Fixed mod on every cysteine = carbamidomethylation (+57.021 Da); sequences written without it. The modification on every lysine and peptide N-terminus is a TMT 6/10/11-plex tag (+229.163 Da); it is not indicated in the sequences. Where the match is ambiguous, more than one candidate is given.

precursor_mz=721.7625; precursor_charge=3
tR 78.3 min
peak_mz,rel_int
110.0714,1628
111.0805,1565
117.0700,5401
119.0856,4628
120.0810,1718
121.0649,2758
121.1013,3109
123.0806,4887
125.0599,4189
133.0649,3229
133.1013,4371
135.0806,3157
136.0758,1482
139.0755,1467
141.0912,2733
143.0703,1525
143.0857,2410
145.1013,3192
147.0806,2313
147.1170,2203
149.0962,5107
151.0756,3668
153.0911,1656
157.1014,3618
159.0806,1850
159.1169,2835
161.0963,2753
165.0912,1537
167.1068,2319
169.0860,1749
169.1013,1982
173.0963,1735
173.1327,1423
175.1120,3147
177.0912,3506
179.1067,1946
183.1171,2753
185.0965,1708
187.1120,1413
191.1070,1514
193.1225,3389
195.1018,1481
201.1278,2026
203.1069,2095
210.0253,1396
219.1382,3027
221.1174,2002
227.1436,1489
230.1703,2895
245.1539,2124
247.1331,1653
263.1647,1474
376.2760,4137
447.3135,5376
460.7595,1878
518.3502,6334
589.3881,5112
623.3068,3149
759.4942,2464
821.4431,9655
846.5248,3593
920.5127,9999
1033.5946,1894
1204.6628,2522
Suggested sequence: MFDVVVIGGGISGLAAAK
P(correct): 99%
Modified residues: only the fixed ones
Calculated mass: 2162.2539 Da
Mass error: +5.4 ppm
Bonds covered: 11 of 17
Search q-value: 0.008
Protein's organism: Mus musculus
Measured neutral mass: 2162.266 Da
Specificity: one end was not made by the enzyme
Residues whose order the peaks leave open: M1-D3, G13-L14
Fragment assignments: 120.0810 -> Imm-F, 230.1703 -> tag ion, 376.2760 -> y1, 447.3135 -> y2, 518.3502 -> y3, 589.3881 -> y4, 623.3068 -> b3, 759.4942 -> y6, 821.4431 -> b5, 846.5248 -> y7, 920.5127 -> b6, 1033.5946 -> b7, 1204.6628 -> b10

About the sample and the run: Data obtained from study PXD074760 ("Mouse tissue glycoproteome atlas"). The sample was taken from Mus musculus. Recorded for this sample: strain: C57BL/6N; material: small intestine; extract: glycopeptide enriched (ZIC-HILIC); sex: 5 male and 5 female mice plus pooled reference in one TMT set. Peptides were produced with trypsin as the protease. Peptides were fragmented with HCD and the spectra were recorded on Orbitrap Exploris 240.